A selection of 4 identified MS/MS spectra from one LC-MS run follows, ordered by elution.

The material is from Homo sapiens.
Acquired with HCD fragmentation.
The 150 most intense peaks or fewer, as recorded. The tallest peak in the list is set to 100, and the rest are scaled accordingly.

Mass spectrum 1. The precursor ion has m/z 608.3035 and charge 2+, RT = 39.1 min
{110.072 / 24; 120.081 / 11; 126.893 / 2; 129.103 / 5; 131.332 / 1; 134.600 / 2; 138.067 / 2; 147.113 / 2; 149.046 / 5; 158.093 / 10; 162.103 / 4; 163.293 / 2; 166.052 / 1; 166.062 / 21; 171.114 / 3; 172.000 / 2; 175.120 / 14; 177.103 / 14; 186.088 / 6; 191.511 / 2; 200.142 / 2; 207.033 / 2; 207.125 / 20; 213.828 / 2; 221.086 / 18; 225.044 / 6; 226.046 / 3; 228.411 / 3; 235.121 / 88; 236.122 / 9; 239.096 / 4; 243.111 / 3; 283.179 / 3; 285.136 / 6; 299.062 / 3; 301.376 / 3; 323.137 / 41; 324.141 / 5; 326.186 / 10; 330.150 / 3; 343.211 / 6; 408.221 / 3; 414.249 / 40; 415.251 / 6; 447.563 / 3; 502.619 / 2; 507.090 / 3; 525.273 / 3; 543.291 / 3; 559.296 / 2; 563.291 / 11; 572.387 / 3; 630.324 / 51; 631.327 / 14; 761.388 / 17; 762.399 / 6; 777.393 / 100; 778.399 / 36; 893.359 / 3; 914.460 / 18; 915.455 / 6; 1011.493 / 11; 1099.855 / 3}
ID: GFPHFSEAPAR 99%
Matched peaks:
y1 175.120
y3 343.211
y4 414.249
y5 543.291
y6 630.324
y7 777.393
y8 914.460
y1-NH3 158.093
y3-NH3 326.186
a2 177.103
internal PH-CO 207.125
internal PH 235.121
internal HF 285.136
imm(H) 110.072
imm(F) 120.081
internal PH M+1 236.122
y4 M+1 415.251
y6 M+1 631.327
y7 M+1 778.399

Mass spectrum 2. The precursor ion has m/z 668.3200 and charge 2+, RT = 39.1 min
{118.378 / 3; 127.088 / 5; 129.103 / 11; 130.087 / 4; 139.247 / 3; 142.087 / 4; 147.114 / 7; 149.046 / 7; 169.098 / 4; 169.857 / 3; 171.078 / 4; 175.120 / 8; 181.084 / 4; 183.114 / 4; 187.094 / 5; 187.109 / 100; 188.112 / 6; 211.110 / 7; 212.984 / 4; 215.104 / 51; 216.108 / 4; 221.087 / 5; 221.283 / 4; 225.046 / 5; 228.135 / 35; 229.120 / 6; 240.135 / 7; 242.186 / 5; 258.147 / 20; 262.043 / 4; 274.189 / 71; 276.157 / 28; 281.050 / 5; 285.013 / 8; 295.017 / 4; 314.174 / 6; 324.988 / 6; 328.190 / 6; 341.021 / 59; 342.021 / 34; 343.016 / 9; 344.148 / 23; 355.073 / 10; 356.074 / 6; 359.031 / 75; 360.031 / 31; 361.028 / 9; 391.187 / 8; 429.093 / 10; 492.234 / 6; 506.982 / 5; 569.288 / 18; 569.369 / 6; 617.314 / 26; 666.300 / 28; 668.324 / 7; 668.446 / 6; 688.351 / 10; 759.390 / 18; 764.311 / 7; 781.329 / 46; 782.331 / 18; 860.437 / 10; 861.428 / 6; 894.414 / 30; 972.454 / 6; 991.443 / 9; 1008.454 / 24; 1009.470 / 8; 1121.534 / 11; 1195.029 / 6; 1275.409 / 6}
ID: DVLNLDSSTDEK 99%
Matched peaks:
y1 147.114
y2 276.157
y3 391.187
y4 492.234
y6 666.300
y7 781.329
y8 894.414
y9 1008.454
y10 1121.534
b2 215.104
b3 328.190
y1-H2O 129.103
y1-NH3 130.087
y2-H2O 258.147
a2 187.109
prec++ 668.324
a2 M+1 188.112
b2 M+1 216.108
y7 M+1 782.331

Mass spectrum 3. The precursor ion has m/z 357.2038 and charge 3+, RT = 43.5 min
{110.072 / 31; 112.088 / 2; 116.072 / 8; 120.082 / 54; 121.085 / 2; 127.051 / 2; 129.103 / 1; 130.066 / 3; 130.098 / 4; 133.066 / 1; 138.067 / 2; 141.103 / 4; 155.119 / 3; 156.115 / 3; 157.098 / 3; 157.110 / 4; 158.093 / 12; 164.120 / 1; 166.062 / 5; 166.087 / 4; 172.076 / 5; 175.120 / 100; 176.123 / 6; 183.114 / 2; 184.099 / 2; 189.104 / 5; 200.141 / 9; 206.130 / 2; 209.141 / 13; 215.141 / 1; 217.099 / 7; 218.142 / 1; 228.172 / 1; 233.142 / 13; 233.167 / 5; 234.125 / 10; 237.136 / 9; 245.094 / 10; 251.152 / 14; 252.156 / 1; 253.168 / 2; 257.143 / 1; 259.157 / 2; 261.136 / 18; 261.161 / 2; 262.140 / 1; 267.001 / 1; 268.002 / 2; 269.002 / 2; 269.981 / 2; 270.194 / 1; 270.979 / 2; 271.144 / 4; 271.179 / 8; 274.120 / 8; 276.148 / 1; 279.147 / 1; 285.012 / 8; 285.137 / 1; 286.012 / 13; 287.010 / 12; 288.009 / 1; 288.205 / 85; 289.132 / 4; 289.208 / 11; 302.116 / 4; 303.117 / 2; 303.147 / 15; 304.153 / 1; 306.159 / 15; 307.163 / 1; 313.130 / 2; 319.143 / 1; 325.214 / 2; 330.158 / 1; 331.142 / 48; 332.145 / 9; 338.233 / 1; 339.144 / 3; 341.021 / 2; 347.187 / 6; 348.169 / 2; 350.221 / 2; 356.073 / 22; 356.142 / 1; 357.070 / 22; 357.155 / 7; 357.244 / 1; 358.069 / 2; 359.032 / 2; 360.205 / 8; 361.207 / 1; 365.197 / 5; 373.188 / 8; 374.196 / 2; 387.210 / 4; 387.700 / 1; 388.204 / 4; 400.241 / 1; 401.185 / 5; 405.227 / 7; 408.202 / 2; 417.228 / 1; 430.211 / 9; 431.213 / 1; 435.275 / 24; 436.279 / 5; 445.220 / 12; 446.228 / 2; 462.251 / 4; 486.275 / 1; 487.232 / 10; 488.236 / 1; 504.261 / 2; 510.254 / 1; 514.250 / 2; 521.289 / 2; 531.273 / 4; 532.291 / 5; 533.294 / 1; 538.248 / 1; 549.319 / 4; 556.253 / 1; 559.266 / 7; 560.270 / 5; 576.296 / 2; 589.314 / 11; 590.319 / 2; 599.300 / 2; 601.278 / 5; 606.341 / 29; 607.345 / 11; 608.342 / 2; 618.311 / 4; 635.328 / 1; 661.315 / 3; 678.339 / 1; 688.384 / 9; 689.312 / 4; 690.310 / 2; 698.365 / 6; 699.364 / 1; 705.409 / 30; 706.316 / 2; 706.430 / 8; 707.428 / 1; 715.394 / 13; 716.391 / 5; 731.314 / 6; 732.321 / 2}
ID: NIHVGNFLR 99%
Matched peaks:
y1 175.120
y2 288.205
y3 435.275
y3++ 218.142
y4 549.319
y5 606.341
y6 705.409
b3 365.197
b5 521.289
b6 635.328
y1-H2O 157.110
y1-NH3 158.093
y2-H2O 270.194
y2-NH3 271.179
y4-NH3 532.291
y5-NH3 589.314
y6-NH3 688.384
b3-H2O 347.187
b3-NH3 348.169
b5-NH3 504.261
a2 200.141
internal VG-CO 129.103
internal VG 157.098
internal HV-CO 209.141
internal FL-CO 233.167
internal HV 237.136
internal IH 251.152
internal FL 261.161
internal VGN 271.144
internal GNF 319.143
internal IHV 350.221
internal HVGN 408.202
imm(H) 110.072
imm(R-NH3) 112.088
imm(F) 120.082
imm(F) M+1 121.085
y1 M+1 176.123
internal IH M+1 252.156
y2 M+1 289.208
y3 M+1 436.279
y4-NH3 M+1 533.294
y5-NH3 M+1 590.319
y5 M+1 607.345

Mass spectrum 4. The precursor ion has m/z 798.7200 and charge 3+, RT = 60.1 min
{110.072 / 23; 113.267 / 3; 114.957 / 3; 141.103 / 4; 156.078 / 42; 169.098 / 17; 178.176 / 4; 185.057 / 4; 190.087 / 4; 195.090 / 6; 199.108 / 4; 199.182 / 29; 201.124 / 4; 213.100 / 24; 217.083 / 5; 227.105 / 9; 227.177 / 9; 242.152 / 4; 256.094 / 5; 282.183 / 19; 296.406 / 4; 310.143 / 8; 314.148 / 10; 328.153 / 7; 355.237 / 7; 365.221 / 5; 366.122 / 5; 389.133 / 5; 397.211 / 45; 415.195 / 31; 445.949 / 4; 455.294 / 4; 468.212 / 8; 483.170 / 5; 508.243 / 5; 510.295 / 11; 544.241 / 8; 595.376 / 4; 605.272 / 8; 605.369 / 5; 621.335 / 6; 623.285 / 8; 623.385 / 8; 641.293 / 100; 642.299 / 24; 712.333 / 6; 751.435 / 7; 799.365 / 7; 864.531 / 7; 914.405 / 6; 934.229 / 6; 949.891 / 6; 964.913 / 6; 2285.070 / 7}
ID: ILQPALDLLGSEDDDSAPETTGH 99%
Matched peaks:
y1 156.078
y2 213.100
y3 314.148
y4 415.195
y5 544.241
y6 641.293
y7 712.333
b2 227.177
b3 355.237
b7 751.435
b8 864.531
y2-H2O 195.090
y6-H2O 623.285
a2 199.182
internal PA-CO 141.103
internal PA 169.098
internal PE-CO 199.108
internal SE 217.083
internal PE 227.105
internal LQ 242.152
internal PAL 282.183
internal PET-H2O 310.143
internal PET 328.153
internal GSED 389.133
internal PALD 397.211
internal PALDL 510.295
internal PALDLL 623.385
imm(H) 110.072
y6 M+1 642.299